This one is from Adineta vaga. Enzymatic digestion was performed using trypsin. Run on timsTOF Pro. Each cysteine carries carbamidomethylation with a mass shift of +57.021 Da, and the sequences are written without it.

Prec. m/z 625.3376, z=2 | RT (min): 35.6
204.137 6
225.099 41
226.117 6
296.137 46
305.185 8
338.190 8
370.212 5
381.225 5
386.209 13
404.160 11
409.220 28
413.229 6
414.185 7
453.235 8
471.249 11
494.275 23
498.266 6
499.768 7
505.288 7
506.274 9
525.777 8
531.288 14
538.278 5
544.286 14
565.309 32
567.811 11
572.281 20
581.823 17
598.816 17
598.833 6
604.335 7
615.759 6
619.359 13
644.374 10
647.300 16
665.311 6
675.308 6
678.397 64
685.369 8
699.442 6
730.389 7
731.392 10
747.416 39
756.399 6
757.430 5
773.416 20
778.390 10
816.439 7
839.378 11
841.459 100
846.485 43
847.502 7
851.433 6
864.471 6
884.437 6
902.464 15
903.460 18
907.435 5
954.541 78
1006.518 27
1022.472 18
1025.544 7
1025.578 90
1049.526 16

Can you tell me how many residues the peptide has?
Number of residues: 11.

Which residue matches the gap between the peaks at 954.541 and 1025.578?
The spacing of 71.037 matches alanine (A), whose residue mass is 71.037.

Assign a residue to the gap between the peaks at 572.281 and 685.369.
The interval measures 113.088 and matches leucine or isoleucine (L/I), residue mass 113.084.

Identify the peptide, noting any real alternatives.
SHALYLAGVYR
Certainty: 99%
Also possible: none close

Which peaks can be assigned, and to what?
y4+: 494.275
y5+: 565.309
y6+: 678.397
y7+: 841.459
y8+: 954.541
y9+: 1025.578
y10++: 581.823
b2+: 225.099
b3+: 296.137
b4+: 409.220
b5+: 572.281
b6+: 685.369
b7+: 756.399
b10++: 538.278
a4+: 381.225
a5+: 544.286

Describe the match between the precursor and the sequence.
Theoretical m/z = 625.3380, thus error = -0.7 ppm.

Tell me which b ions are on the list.
b2, b3, b4, b5, b6, b7 and b10.